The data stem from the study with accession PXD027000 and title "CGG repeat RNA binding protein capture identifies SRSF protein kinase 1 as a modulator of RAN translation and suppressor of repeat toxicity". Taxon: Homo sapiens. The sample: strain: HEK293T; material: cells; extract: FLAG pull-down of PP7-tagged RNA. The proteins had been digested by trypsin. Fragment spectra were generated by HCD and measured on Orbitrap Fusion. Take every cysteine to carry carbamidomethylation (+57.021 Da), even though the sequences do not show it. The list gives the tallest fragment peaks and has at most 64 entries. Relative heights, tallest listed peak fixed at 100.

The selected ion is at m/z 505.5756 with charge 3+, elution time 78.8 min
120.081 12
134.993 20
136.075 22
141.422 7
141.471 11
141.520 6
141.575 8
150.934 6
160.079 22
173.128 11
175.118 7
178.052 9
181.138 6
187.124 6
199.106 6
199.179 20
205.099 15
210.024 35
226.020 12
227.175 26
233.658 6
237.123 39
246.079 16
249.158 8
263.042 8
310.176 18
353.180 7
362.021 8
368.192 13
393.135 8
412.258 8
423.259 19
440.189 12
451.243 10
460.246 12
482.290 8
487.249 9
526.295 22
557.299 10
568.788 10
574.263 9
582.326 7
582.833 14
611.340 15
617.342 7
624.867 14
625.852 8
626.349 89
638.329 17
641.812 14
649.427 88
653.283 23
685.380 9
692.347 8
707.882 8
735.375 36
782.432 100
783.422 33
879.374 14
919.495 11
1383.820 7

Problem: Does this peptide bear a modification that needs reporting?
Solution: Yes. To report: a heavy SILAC label on R12.

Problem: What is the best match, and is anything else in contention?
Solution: MTFSEHPYNNLR[Label:13C(6)]
Match probability: 99%

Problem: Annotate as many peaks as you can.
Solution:
782.432,y6
136.075,Y immonium
205.099,a2
641.812,y10^2
120.081,F immonium
460.246,y7^2
919.495,y7
685.380,y5
692.347,y11^2
181.138,y1

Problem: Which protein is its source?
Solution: Cyclin-dependent kinase 11A (CDK11A, Q9UQ88), residues 662 to 673 (shared; other genes: 1).

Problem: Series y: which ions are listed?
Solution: y1, y5, y6, y7, y10 and y11.

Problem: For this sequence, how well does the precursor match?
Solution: Calculated m/z 505.5766 implies an error of -1.9 ppm.